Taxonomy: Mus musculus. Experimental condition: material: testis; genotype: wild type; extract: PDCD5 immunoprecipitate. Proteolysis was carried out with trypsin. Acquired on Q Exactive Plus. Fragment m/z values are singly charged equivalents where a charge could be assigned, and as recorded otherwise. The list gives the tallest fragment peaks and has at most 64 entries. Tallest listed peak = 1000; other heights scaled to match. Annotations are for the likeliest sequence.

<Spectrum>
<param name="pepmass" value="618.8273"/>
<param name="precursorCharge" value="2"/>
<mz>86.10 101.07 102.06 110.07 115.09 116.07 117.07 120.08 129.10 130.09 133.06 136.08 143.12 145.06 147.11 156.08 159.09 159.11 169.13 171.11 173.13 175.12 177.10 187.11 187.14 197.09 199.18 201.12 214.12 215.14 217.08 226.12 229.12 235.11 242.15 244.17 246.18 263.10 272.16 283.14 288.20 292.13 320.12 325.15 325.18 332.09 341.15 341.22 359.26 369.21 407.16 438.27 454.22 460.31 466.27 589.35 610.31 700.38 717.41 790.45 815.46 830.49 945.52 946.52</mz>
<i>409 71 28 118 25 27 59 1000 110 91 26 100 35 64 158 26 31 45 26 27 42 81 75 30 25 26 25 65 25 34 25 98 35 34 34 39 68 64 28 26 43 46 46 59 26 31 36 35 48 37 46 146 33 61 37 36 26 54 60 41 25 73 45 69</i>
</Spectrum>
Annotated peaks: 86.10 = imm(L/I) | 101.07 = imm(Q) | 102.06 = imm(E) | 117.07 = a2 | 120.08 = imm(F) | 129.10 = y1-H2O | 130.09 = y1-NH3 | 145.06 = b2 | 147.11 = y1 | 187.14 = internal TL-CO | 201.12 = internal DL-CO | 215.14 = internal TL | 229.12 = internal DL | 235.11 = internal FD-CO | 242.15 = internal LQ | 246.18 = y2 | 263.10 = internal FD | 292.13 = b3 | 320.12 = internal GFD | 359.26 = y3 | 407.16 = b4 | 460.31 = y4 | 589.35 = y5 | 610.31 = p-NH3²⁺ | 700.38 = y6-NH3 | 717.41 = y6 | 830.49 = y7 | 945.52 = y8
Putative peptide: SGFDLQETLVK - very strong
PTMs: none; Precursor error: +0.2 ppm; Intensity explained: 64%; Bonds covered: 9 of 10; Protein match: T-complex protein 1 subunit zeta (Cct6a, P80317); Protein positions: 455-465; Protein's organism: Mus musculus; Precursor neutral mass: 1235.640 Da; Termini: one end was not made by the enzyme